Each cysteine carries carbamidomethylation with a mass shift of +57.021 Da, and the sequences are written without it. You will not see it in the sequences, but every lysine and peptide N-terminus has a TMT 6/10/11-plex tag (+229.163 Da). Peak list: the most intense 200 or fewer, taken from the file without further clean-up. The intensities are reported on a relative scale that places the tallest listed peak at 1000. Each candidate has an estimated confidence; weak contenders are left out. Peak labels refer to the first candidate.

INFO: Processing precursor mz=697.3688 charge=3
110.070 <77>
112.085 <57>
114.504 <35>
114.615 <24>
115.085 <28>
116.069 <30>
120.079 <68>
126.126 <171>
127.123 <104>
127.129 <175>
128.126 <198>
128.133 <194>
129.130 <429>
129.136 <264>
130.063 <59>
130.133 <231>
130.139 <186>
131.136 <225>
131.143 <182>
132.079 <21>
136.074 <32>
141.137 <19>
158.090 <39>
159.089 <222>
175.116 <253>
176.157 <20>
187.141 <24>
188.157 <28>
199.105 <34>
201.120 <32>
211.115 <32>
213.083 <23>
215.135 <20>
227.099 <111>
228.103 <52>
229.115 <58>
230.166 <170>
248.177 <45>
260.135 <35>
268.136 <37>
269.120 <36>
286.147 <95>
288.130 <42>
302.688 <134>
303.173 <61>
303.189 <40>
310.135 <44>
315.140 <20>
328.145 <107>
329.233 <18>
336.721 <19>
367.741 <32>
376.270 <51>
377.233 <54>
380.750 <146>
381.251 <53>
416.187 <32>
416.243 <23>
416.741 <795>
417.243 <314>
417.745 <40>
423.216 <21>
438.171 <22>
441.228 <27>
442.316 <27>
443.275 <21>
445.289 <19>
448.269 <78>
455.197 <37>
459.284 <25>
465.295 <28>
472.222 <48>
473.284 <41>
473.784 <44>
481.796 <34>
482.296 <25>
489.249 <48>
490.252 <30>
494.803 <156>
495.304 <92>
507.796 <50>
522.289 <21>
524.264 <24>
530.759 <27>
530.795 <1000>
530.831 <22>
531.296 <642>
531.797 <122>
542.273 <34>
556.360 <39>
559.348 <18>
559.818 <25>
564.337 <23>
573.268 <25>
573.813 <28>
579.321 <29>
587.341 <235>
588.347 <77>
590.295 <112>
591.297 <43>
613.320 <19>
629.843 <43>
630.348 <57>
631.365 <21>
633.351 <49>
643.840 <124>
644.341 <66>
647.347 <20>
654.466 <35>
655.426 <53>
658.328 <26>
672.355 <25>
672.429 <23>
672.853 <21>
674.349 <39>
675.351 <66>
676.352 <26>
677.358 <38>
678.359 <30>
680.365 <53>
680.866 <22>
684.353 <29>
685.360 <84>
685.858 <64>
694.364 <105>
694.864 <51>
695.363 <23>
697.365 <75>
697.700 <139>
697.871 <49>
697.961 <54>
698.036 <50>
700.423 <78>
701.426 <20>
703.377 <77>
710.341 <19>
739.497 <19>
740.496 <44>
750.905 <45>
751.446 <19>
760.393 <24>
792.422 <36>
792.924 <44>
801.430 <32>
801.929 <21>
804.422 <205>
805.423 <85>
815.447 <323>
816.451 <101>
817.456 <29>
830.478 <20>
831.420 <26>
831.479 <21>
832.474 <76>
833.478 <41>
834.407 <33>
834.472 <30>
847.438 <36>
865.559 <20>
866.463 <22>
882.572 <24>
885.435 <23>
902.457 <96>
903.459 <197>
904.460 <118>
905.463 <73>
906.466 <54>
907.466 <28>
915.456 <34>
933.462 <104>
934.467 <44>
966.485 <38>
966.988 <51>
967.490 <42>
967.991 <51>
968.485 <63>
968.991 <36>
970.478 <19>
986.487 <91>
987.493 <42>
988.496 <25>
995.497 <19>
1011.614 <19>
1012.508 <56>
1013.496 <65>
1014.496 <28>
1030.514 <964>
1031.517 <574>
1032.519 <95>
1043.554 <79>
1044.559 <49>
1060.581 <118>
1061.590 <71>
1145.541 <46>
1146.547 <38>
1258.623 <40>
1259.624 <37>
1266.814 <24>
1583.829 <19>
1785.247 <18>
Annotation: immonium R-NH3 112.085, immonium F 120.079, reporter ion 126.126, reporter ion 127.123, reporter ion 127.129, reporter ion 128.126, reporter ion 128.133, reporter ion 129.130, reporter ion 129.136, reporter ion 130.133, reporter ion 130.139, reporter ion 131.136, reporter ion 131.143, y1-NH3 158.090, immonium W 159.089, y1 175.116, internal TI-CO 187.141, internal PE-CO 199.105, internal LD-CO 201.120, internal DP 213.083, internal TI 215.135, internal PE 227.099, internal LD 229.115, cleaved tag 230.166, internal TW-CO 260.135, y2-NH3 286.147, internal TW 288.130, b3^2+ 302.688, y2 303.173, b3^2+ 13C 303.189, internal PET-H2O 310.135, internal WQ 315.140, internal PET 328.145, b1 377.233, internal TWQ 416.187, b5^2+ 416.741, b5^2+ 13C 417.243, b5^2+ 13C2 417.745, internal PETI 441.228, b2 448.269, y3-NH3 472.222, b6^2+ 473.284, b6^2+ 13C 473.784, y3 489.249, y3 13C 490.252, b7^2+ 530.795, b7^2+ 13C 531.296, b7^2+ 13C2 531.797, internal PETIT 542.273, y4-NH3 573.268, b8^2+ 579.321, b3-NH3 587.341, b3-NH3 13C 588.347, y4 590.295, y4 13C 591.297, b9^2+ 643.840, b9^2+ 13C 644.341, b10-H2O^2+ 685.360, b10-H2O^2+ 13C 685.858, b10^2+ 694.364, b10^2+ 13C 694.864, b10^2+ 13C2 695.363, parent^3+ 697.365, parent^3+ 13C 697.700, parent^3+ 13C2 698.036, b4-NH3 700.423, b4-NH3 13C 701.426, y5 703.377, b11^2+ 750.905, b12-H2O^2+ 792.422, b12-H2O^2+ 13C 792.924, b12^2+ 801.430, b12^2+ 13C 801.929, y6 804.422, y6 13C 805.423, b5-NH3 815.447, b5-NH3 13C 816.451, b5-NH3 13C2 817.456, b5 832.474, b5 13C 833.478, y7-H2O 915.456, y7 933.462, y7 13C 934.467, y8-H2O 1012.508, y8-NH3 1013.496, y8-NH3 13C 1014.496, y8 1030.514, y8 13C 1031.517, y8 13C2 1032.519, b7-NH3 1043.554, b7-NH3 13C 1044.559, b7 1060.581, b7 13C 1061.590, y9 1145.541, y9 13C 1146.547, y10 1258.623, y10 13C 1259.624, b12-H2O 1583.829
Proposed peptide: FARLDIDPETITWQR
Estimated confidence: very high
Mods: only the fixed ones | Molecular formula: C92[13C]4H149N24[15N]O27 | Precursor error: -15.0 ppm | Matched intensity: 76% | Backbone bonds with an ion: 13 of 14 | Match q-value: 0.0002 | Protein match: C-1-tetrahydrofolate synthase, cytoplasmic (Mthfd1, Q922D8) | Organism: Mus musculus

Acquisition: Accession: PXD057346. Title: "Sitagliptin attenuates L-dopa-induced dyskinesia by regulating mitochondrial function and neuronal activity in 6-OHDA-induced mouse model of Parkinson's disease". Sample: Mus musculus. The sample: run type: fraction series; material: striatum; mixed conditions: vehicle + L-dopa and sitagliptin + L-dopa; fraction: fraction 07. Protease for the digest: trypsin. Measured on Orbitrap Exploris 240 (HCD).